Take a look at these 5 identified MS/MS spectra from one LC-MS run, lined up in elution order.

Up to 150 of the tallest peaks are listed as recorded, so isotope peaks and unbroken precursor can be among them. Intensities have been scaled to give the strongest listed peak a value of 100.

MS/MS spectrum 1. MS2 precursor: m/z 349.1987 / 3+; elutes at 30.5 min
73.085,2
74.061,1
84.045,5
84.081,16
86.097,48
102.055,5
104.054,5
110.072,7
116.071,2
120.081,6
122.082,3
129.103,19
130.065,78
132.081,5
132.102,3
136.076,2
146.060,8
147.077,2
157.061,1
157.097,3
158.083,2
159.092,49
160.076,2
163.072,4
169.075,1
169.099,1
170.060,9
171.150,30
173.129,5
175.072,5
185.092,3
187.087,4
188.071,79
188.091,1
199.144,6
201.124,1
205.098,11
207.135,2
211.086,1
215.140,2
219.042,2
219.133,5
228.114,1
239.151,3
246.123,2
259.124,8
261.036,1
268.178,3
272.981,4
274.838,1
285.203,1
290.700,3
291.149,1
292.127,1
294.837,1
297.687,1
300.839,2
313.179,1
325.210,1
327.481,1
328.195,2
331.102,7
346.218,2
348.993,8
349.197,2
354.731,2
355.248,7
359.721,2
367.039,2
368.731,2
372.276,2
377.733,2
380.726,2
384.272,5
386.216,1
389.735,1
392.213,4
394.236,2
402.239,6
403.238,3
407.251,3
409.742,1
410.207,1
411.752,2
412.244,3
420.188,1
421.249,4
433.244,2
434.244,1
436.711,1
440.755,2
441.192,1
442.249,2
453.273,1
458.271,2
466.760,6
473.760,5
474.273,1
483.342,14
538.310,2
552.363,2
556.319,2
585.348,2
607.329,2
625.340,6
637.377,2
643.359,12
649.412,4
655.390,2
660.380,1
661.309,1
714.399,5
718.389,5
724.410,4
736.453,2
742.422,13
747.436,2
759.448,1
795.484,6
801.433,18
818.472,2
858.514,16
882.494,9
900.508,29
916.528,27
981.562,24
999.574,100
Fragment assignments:
84.081 imm K-NH3
159.092 imm W
171.150 a_2
187.087 y_1-H2O
188.091 y_1-H2O 13C
199.144 b_2
205.098 y_1
290.700 b_5²⁺
292.127 y_2
325.210 b_6-H2O²⁺
349.197 prec³⁺
355.248 b_3
368.731 b_7-H2O²⁺
377.733 b_7²⁺
412.244 b_8-H2O²⁺
421.249 b_8²⁺
473.760 y_8²⁺
483.342 b_4
649.412 b_6-H2O
736.453 b_7-H2O
Assignment: VVRKPSSSW
Confidence in the match: secure, 99%
Not ruled out: none
Elemental formula: C47H76N14O13 | Species: Homo sapiens | Measured neutral mass: 1044.574 Da

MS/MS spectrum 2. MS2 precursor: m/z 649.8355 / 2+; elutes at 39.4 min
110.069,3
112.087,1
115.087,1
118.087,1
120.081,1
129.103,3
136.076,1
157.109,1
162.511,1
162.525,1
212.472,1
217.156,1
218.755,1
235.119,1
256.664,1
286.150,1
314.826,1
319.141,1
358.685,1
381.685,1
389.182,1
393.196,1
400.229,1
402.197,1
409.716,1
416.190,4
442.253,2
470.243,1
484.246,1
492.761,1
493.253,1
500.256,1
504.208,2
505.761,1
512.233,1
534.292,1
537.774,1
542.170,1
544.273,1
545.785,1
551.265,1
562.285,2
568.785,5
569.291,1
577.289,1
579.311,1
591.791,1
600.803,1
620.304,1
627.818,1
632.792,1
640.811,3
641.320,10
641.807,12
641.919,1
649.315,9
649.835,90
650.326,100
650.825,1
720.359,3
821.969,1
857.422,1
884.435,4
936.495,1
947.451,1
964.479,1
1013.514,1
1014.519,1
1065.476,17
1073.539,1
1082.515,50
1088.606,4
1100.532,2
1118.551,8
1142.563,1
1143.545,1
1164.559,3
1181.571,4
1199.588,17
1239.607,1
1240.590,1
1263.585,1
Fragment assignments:
110.069 imm H
112.087 imm R-NH3
118.087 y_1
120.081 imm F
217.156 y_2
235.119 internal-HP
286.150 b_2
358.685 b_6-NH3²⁺
389.182 internal-PGSF
402.197 b_7-NH3²⁺
442.253 b_3
484.246 b_8²⁺
504.208 internal-PGSFD
562.285 b_4-NH3
579.311 b_4
641.320 prec-NH3²⁺
649.835 prec²⁺
720.359 y_7
857.422 y_8
1013.514 y_9
1014.519 y_9 13C
1065.476 b_9-NH3
1082.515 b_9
1142.563 y_10
1164.559 b_10-NH3
1181.571 b_10
Assignment: RERHPGSFDVV
Confidence in the match: secure, 99%
Not ruled out: none
Elemental formula: C56H87N19O17 | Measured neutral mass: 1297.656 Da

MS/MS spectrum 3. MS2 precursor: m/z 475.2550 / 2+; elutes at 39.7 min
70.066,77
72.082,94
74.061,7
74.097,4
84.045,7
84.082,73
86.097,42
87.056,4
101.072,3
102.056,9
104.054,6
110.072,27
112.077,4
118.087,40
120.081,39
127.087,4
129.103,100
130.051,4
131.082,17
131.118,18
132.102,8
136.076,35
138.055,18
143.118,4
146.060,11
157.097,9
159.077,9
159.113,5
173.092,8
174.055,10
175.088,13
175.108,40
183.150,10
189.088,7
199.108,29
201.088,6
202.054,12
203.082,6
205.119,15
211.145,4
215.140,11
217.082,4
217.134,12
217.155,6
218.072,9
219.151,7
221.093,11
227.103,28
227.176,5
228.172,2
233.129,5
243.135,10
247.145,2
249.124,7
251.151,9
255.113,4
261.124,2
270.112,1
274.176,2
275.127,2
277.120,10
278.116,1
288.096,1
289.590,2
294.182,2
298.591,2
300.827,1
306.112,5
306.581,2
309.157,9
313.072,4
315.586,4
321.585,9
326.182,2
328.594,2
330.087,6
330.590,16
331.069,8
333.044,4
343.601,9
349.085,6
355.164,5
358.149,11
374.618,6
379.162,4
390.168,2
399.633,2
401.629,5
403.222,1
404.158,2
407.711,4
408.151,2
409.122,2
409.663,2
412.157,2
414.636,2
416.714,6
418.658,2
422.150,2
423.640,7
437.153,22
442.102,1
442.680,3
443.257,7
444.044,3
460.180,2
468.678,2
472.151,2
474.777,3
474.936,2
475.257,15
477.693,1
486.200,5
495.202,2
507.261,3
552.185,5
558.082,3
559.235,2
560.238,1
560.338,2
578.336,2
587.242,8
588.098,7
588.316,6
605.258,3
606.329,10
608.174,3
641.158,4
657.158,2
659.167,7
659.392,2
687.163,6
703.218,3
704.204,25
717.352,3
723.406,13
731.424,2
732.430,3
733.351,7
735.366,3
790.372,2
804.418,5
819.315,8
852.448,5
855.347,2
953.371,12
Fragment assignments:
70.066 imm P
72.082 imm V
74.061 imm T
84.045 imm E-H2O
84.082 imm K-NH3
102.056 imm E
118.087 y_1
136.076 imm Y
199.108 a_2
215.140 y_4-NH3²⁺
217.155 y_2
227.103 b_2
278.116 internal-YGG
379.162 internal-YGGT
390.168 b_3
407.711 b_8-H2O²⁺
416.714 b_8²⁺
475.257 prec²⁺
486.200 b_5-H2O
560.338 y_6
587.242 b_6-H2O
605.258 b_6
723.406 y_7
733.351 b_7
852.448 y_8
Assignment: PEYGGTKVV
Confidence in the match: probable, 95%
Not ruled out: none
Elemental formula: C43H68N10O14 | Species: Homo sapiens | Measured neutral mass: 948.495 Da

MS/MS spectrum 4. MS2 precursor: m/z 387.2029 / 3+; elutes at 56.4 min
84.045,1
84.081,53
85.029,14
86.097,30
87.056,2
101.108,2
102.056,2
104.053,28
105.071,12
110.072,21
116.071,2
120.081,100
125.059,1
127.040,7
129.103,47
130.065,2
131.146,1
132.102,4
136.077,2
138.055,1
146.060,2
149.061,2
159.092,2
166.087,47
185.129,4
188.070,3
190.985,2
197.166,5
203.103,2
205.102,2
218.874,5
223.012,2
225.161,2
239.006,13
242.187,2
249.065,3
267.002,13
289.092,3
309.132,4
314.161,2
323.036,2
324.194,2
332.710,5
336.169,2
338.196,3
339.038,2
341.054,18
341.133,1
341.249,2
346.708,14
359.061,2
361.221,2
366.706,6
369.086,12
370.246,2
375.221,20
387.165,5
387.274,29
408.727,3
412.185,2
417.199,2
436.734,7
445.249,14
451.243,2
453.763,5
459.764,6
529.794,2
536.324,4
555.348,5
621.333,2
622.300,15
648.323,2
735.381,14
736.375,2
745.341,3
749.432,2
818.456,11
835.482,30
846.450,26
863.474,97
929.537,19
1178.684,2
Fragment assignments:
84.045 imm E-H2O
84.081 imm K-NH3
86.097 imm L/I
87.056 imm N
101.108 a_1
102.056 imm E
104.053 imm M
110.072 imm H
120.081 imm F
166.087 y_1
185.129 internal-LA
225.161 b_2-NH3
242.187 b_2
309.132 internal-HGN
338.196 b_6-NH3²⁺
346.708 b_6²⁺
366.706 b_7-NH3²⁺
375.221 b_7²⁺
555.348 b_5
749.432 b_7
835.482 a_8
846.450 b_8-NH3
863.474 b_8
Assignment: KLAELHGNMF
Confidence in the match: secure, 99%
Not ruled out: none
Elemental formula: C52H82N14O14S | Species: Homo sapiens | Measured neutral mass: 1158.587 Da

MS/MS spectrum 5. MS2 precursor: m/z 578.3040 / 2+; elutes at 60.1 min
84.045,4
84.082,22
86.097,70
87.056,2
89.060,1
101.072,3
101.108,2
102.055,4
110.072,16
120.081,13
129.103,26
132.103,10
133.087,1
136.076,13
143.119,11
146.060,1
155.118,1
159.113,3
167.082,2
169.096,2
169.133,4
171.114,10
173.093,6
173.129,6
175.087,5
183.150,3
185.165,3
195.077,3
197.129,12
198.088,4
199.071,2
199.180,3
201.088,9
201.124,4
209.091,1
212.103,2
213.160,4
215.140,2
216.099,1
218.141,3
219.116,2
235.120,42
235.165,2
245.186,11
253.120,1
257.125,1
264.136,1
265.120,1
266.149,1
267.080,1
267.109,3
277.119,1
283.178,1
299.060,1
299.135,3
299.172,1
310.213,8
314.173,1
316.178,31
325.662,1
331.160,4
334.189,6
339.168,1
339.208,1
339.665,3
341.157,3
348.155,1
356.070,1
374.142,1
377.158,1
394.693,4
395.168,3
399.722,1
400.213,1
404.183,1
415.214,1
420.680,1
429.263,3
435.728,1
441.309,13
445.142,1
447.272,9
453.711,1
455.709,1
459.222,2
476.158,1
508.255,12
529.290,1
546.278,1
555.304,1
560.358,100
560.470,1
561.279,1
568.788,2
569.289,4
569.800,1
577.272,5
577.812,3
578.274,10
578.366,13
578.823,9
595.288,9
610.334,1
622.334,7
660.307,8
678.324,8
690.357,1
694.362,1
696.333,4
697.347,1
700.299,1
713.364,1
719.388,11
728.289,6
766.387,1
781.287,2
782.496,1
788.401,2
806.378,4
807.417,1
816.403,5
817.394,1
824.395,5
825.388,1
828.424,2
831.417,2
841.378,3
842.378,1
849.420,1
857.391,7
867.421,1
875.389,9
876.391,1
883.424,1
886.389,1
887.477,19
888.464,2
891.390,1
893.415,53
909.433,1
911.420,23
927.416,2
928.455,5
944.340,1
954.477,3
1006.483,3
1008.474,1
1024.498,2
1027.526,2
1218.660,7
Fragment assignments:
84.045 imm E-H2O
86.097 imm L/I
101.072 imm Q
102.055 imm E
110.072 imm H
132.103 y_1
245.186 y_2
267.109 b_2
339.665 b_6-H2O²⁺
377.158 b_3-H2O
395.168 b_3
404.183 b_7-NH3²⁺
508.255 b_4
569.289 prec-H2O²⁺
569.800 prec-NH3²⁺
595.288 b_5
678.324 b_6-H2O
696.333 b_6
806.378 b_7-H2O
824.395 b_7
883.424 a_8
893.415 b_8-H2O
911.420 b_8
1006.483 b_9-H2O
1024.498 b_9
Assignment: HEQLSTQSLI
Confidence in the match: secure, 99%
Not ruled out: none
Elemental formula: C49H82N14O18 | Species: Homo sapiens | Measured neutral mass: 1154.593 Da

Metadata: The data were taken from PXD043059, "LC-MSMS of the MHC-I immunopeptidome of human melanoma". Species: Homo sapiens. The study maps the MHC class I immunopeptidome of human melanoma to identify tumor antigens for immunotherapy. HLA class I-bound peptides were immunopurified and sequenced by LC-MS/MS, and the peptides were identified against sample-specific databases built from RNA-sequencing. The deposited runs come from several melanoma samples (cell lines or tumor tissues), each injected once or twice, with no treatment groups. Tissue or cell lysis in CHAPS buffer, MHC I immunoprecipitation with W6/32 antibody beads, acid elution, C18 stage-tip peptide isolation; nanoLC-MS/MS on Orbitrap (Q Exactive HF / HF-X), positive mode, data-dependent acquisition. Recorded for this sample: extract: MHC class I immunoprecipitated peptides. Data were acquired on peptides that had not been treated with a protease.